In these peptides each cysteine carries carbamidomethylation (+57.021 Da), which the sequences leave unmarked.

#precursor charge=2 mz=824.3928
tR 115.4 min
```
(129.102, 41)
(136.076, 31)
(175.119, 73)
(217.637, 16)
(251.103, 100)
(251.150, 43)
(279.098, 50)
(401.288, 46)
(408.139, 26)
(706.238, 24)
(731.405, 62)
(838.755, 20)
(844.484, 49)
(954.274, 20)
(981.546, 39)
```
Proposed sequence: DYECVHLSAGDLLR (almost certain, 99%)
Elemental formula: C70H110N20O24S
Monoisotopic mass: 1646.7723 Da
Error: -0.7 ppm
Explained intensity: 81%
Bond coverage: 7 of 13
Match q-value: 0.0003
Peptide ends: one end was not made by the enzyme
Order taken from the database: D1-Y2, C4-V5, S8-D11
Identified fragments:
```
(129.102, 41) "unknown"
(136.076, 31) "imm Y"
(175.119, 73) "y1"
(217.637, 16) "unknown"
(251.103, 100) "a2"
(251.150, 43) "internal-HL"
(279.098, 50) "b2"
(401.288, 46) "y3"
(408.139, 26) "b3"
(706.238, 24) "unknown"
(731.405, 62) "y7"
(838.755, 20) "unknown"
(844.484, 49) "y8"
(954.274, 20) "unknown"
(981.546, 39) "y9"
```

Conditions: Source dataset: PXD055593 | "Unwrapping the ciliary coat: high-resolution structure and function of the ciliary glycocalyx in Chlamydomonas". Sample organism: Chlamydomonas reinhardtii. The sample: strain: M32; genotype: wild type; material: isolated cilia. The proteins had been digested by trypsin. Setup: Q Exactive HF, HCD.